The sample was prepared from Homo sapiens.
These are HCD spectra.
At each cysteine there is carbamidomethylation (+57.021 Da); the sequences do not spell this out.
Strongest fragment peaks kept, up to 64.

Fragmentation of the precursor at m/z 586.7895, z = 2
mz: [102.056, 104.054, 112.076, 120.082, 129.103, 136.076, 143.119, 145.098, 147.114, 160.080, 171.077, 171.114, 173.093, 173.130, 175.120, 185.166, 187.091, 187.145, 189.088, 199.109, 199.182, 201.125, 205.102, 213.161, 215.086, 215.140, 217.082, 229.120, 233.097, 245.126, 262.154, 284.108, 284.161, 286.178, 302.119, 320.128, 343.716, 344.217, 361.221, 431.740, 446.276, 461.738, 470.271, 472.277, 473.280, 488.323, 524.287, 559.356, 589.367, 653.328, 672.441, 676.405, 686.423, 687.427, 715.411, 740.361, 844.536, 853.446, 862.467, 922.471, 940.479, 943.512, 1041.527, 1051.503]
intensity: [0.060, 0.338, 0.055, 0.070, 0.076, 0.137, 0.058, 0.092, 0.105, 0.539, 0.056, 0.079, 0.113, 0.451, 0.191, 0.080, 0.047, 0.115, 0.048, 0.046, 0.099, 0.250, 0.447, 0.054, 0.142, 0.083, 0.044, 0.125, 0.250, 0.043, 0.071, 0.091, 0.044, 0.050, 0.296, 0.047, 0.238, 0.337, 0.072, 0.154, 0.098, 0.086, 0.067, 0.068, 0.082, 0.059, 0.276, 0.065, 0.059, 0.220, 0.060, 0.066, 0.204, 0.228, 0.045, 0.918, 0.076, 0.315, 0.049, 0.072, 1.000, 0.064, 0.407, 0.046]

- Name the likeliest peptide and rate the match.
  MTSLSEYVSR
ID confidence: confident, 99%
Close rivals: none

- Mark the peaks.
  102.056 [imm E] | 104.054 [imm M] | 136.076 [imm Y] | 171.077 [int. TS-H2O] | 173.130 [int. SL-CO] | 175.120 [y1] | 189.088 [int. TS] | 201.125 [int. SL] | 205.102 [a2] | 215.086 [b2-H2O] | 217.082 [int. SE] | 233.097 [b2] | 245.126 [y2-NH3] | 262.154 [y2] | 302.119 [b3-H2O] | 320.128 [b3] | 361.221 [y3] | 461.738 [y8-H2O^2] | 524.287 [y4] | 653.328 [y5] | 740.361 [y6] | 853.446 [y7] | 922.471 [y8-H2O] | 940.479 [y8] | 1041.527 [y9]

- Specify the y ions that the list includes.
  y1, y2, y3, y4, y5, y6, y7, y8 and y9.

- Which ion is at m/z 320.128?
  m/z 320.128 corresponds to b3, i.e. the first 3 residues (MTS), charge 1+.

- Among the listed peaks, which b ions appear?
  b2 and b3.

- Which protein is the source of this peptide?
  Heat shock protein HSP 90-beta (HSP90AB1, P08238), residues 466 to 475.